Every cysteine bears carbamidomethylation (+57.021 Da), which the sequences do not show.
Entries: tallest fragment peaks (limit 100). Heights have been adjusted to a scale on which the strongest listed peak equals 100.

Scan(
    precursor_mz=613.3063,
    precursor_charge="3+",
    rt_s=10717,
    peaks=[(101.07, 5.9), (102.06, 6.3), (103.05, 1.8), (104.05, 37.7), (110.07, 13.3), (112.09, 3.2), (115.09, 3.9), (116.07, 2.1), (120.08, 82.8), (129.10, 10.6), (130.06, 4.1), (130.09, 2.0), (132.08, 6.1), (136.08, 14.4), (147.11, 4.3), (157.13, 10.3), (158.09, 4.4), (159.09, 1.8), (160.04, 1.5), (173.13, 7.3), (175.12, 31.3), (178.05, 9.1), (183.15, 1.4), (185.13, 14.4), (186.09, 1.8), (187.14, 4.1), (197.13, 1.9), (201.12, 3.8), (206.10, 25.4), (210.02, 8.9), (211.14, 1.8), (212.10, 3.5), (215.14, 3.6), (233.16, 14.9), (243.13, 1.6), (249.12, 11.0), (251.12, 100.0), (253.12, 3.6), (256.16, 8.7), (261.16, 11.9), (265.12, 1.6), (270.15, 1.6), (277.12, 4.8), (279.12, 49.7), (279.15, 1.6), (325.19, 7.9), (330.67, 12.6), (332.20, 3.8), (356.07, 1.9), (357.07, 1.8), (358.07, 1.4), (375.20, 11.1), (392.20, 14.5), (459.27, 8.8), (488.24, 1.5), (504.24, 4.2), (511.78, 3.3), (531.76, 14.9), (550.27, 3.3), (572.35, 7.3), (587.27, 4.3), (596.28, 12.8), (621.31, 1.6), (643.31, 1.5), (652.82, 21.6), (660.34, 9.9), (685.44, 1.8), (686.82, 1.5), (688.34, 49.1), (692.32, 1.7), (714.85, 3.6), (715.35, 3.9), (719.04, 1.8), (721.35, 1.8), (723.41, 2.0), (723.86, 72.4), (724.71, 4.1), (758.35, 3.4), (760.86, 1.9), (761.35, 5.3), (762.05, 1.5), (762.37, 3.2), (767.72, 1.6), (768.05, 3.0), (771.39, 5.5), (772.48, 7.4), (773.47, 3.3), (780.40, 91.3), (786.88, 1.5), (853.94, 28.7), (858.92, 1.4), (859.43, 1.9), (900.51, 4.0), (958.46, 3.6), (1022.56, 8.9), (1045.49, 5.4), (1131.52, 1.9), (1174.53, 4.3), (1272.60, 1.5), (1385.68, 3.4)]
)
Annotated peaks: 251.12 a2 | 780.40 y14^2 | 120.08 Imm-F | 723.86 y13^2 | 279.12 b2 | 688.34 y12^2 | 104.05 Imm-M | 175.12 y1 | 853.94 y15^2 | 652.82 y11^2 | 531.76 y9^2 | 233.16 internal FL-28 | 392.20 b3 | 185.13 internal LA | 596.28 y10^2 | 330.67 y5^2 | 261.16 internal FL | 375.20 y3 | 157.13 internal LA-28 | 660.34 y5 | 256.16 internal LAA | 173.13 internal SL-28 | 102.06 Imm-E | 771.39 y14-18^2 | 1045.49 y9-17 | 158.09 y1-17 | 587.27 y10-18^2 | 1174.53 y10-17 | 504.24 y4 | 715.35 y13-17^2 | 332.20 internal FLA | 201.12 internal SL | 215.14 internal LE-28 | 714.85 y13-18^2 | 958.46 y8-17 | 758.35 y6-17 | 112.09 Imm-R-17 | 243.13 internal LE | 643.31 y5-17 | 488.24 y8^2
Match: MFLAALESSLDREAER
Confidence: firm
Mods: none
Chemical formula: C78H128N22O27S
Precursor error: -3.8 ppm
Cleavages seen: 12 of 15
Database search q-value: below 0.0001
From protein: Tripartite motif-containing protein 72 (Trim72, Q1XH17)
Protein positions: 181-196
Order taken from the database: S9-D11, A14-E15

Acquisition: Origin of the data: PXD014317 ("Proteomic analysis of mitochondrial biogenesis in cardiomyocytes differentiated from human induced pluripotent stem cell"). Species listed for the study: Homo sapiens and Mus musculus. The sample: material: heart; time: adult (90 days); extract: mitochondria-enriched protein extract. Digestion: trypsin. Which instrument? Q Exactive.